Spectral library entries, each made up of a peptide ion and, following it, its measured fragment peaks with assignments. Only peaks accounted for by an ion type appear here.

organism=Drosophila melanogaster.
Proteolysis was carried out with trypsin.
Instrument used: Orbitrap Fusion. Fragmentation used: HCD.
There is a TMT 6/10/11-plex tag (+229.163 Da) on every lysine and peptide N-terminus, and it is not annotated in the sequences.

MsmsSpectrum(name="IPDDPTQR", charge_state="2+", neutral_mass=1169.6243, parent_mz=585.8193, mz=[158.092, 175.119, 230.114, 230.170, 286.151, 303.177, 309.156, 315.259, 327.166, 328.114, 343.254, 387.198, 483.267, 484.251, 501.278, 555.334, 599.278, 616.305, 670.361, 731.332, 811.358, 828.385, 868.461], intensity=[2, 12, 1, 46, 4, 2, 2, 26, 2, 4, 33, 2, 6, 8, 100, 12, 1, 11, 43, 1, 2, 19, 1], label=["y1-NH3", "y1", "TQ internal", "whole tag", "y2-NH3", "y2", "PTQ-H2O internal", "a1", "PTQ internal", "PDD internal", "b1", "y3-NH3", "y4-H2O", "y4-NH3", "y4", "b3", "y5-NH3", "y5", "b4", "y6", "y7-NH3", "y7", "b6"])
P(correct): 99%

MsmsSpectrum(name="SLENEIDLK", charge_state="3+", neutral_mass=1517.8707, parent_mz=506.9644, mz=[201.123, 216.098, 226.082, 229.118, 230.170, 244.092, 289.207, 317.202, 359.248, 376.275, 402.291, 412.275, 430.286, 489.359, 531.333, 559.328, 586.375, 604.386, 645.376, 655.361, 656.343, 673.371, 717.470, 774.419, 784.403, 785.385, 802.414, 1030.524], intensity=[9, 2, 9, 4, 27, 5, 3, 16, 1, 70, 8, 3, 33, 63, 12, 58, 7, 100, 10, 2, 3, 71, 11, 38, 4, 6, 76, 9], label=["ID-CO internal", "EN-CO internal", "EN-H2O internal", "ID internal", "whole tag", "EN internal", "a1", "b1", "y1-NH3", "y1", "a2", "b2-H2O", "b2", "y2", "a3", "b3", "y3-H2O", "y3", "a4", "b4-H2O", "b4-NH3", "b4", "y4", "a5", "b5-H2O", "b5-NH3", "b5", "b7"])
P(correct): 99%